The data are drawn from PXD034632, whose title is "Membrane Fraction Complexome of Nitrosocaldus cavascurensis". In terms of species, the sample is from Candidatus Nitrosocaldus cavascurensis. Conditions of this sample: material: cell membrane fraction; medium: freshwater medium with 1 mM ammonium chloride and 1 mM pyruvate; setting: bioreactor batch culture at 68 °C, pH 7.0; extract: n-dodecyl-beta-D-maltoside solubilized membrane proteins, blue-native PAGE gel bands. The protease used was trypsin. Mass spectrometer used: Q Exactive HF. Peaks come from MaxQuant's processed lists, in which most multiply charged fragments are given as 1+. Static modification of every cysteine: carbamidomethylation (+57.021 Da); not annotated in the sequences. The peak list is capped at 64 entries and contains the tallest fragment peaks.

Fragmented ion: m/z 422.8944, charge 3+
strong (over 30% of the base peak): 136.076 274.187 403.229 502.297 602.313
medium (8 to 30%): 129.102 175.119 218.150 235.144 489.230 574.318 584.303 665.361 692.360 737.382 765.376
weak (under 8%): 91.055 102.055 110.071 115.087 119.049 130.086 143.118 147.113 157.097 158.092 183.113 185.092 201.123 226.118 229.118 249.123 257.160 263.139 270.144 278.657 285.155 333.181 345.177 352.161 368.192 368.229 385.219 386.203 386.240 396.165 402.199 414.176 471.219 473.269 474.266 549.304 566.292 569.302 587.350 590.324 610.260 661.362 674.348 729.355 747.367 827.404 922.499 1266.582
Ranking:
#1 TDKGSLYVEVR [0.99]
PTMs: none; Molecular formula: C55H91N15O19; Theoretical neutral mass: 1265.6616 Da; Precursor mass error: -0.2 ppm; Matched intensity: 80%; Bonds covered: 8 of 10; Protein match: Uncharacterized protein (NCAV_1580, A0A2K5ASY3); Residues: 48-58; Precursor neutral mass: 1265.661 Da
Fragment ions: 136.076: Imm-Y, 502.297: y4, 403.229: y3, 274.187: y2, 602.313: b6, 665.361: y5, 175.119: y1, 574.318: a6, 765.376: b7, 584.303: b6-H2O, 489.230: b5, 737.382: a7, 235.144: int(YV-CO), 385.219: y3-H2O, 257.160: y2-NH3, 158.092: y1-NH3, 201.123: int(SL), 471.219: b5-H2O, 229.118: int(VE), 386.240: int(KGSL), 747.367: b7-H2O, 102.055: Imm-E, 345.177: b3, 922.499: y8, 386.203: y3-NH3, 263.139: int(YV), 402.199: b4, 183.113: int(SL-H2O), 333.181: y5(2+)